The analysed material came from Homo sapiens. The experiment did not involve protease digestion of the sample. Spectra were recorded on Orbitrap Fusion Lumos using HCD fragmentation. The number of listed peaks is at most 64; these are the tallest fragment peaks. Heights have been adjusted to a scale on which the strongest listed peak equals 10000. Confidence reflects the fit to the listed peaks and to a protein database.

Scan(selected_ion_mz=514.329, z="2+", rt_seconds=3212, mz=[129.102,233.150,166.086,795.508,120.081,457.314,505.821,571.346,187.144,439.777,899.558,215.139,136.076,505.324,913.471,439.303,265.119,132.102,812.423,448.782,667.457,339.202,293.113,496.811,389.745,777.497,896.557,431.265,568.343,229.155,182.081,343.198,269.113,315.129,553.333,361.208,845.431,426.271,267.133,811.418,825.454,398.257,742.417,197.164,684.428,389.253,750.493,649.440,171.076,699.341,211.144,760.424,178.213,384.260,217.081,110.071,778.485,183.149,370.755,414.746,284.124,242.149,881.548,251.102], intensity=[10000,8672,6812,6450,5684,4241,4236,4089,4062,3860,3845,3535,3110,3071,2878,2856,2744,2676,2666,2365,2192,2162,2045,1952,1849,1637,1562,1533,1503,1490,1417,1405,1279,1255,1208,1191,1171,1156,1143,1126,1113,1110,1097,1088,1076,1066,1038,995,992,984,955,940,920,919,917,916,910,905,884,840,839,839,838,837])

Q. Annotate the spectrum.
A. y1 = 132.102, y2 = 233.150, y3 = 361.208, y5 = 571.346, y6 = 684.428, y8 = 899.558, b4 = 457.314, b6 = 667.457, b7 = 795.508, b7++ = 398.257, b8 = 896.557, b8++ = 448.782, y2-H2O = 215.139, y3-H2O = 343.198, y5-H2O = 553.333, y8-H2O = 881.548, b4-H2O = 439.303, b6-H2O = 649.440, b7-H2O = 777.497, b7-NH3 = 778.485, b7-H2O++ = 389.253, b7-NH3++ = 389.745, b8-H2O++ = 439.777, parent-H2O++ = 505.324, parent-NH3++ = 505.821, int(LP-CO) = 183.149, int(LP) = 211.144, int(LQ) = 242.149, int(PLQ) = 339.202, int(SKLP) = 426.271

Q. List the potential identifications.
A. KSKLPLQTI - high